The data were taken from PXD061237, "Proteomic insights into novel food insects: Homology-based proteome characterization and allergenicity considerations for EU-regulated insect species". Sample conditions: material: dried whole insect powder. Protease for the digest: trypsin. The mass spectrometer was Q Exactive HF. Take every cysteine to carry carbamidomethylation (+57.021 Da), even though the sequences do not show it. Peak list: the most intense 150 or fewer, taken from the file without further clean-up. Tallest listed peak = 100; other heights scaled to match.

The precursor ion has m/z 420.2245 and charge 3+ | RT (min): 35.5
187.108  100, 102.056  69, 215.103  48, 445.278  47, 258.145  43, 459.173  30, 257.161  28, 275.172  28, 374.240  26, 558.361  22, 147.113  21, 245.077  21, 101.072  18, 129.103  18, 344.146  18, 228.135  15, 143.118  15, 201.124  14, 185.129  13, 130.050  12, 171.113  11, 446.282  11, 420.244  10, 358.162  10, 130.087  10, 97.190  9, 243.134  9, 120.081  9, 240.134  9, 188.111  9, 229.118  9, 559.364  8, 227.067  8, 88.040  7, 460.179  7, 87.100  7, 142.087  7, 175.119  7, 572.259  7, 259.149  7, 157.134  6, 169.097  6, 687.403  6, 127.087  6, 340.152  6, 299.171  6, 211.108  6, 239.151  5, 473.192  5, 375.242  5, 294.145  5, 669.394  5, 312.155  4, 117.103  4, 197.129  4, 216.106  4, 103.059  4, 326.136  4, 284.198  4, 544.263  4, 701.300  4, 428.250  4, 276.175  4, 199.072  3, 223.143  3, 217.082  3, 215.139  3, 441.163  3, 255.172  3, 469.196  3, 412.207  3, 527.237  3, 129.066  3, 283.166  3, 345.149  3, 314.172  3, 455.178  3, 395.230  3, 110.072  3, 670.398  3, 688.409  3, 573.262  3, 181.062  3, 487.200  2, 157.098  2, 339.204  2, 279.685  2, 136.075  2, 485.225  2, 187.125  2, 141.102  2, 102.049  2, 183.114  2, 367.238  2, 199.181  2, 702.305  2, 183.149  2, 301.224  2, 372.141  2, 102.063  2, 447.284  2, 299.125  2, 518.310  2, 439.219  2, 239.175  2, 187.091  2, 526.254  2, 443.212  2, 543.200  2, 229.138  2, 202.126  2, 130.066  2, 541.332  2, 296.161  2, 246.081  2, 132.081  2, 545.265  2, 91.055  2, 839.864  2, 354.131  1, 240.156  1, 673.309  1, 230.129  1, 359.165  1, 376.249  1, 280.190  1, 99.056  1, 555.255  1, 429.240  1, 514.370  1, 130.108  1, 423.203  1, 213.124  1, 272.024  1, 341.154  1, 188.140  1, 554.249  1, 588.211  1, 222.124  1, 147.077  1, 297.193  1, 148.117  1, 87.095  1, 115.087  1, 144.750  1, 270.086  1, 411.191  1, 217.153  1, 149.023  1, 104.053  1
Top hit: DVEDLELAVQK (0.99)
Modified residues: none
Error: +5.1 ppm
Intensity explained: 79%
Cleavages seen: 9 of 10
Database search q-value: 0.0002
Peak annotations: 147.11 (y1), 275.17 (y2), 374.24 (y3), 445.28 (y4), 223.14 (y4++), 558.36 (y5), 279.69 (y5++), 687.40 (y6), 215.10 (b2), 344.15 (b3), 459.17 (b4), 572.26 (b5), 701.30 (b6), 129.10 (y1-H2O), 130.09 (y1-NH3), 257.16 (y2-H2O), 258.15 (y2-NH3), 428.25 (y4-NH3), 541.33 (y5-NH3), 669.39 (y6-H2O), 326.14 (b3-H2O), 441.16 (b4-H2O), 554.25 (b5-H2O), 88.04 (a1), 187.11 (a2), 544.26 (a5), 673.31 (a6), 143.12 (internal AV-CO), 157.13 (internal LA-CO), 171.11 (internal AV), 185.13 (internal LA), 201.12 (internal VE-CO), 211.11 (internal VE-H2O), 215.14 (internal LE-CO), 217.08 (internal ED-CO), 227.07 (internal ED-H2O), 228.14 (internal VQ), 229.12 (internal VE), 243.13 (internal LE), 245.08 (internal ED), 284.20 (internal LAV), 296.16 (internal ELA-H2O), 299.17 (internal AVQ), 314.17 (internal ELA), 340.15 (internal EDL-H2O), 358.16 (internal EDL), 101.07 (imm. Q), 102.06 (imm. E), 103.06 (imm. E M+1), 148.12 (y1 M+1), 188.11 (a2 M+1), 202.13 (internal VE-CO M+1), 216.11 (b2 M+1), 229.14 (internal VQ M+1), 246.08 (internal ED M+1), 259.15 (y2-NH3 M+1), 276.18 (y2 M+1), 280.19 (y5++ M+1), 341.15 (internal EDL-H2O M+1), 345.15 (b3 M+1), 359.17 (internal EDL M+1), 375.24 (y3 M+1), 376.25 (y3 M+2), 446.28 (y4 M+1), 447.28 (y4 M+2), 460.18 (b4 M+1), 545.27 (a5 M+1), 559.36 (y5 M+1), 573.26 (b5 M+1), 670.40 (y6-H2O M+1), 688.41 (y6 M+1), 702.31 (b6 M+1)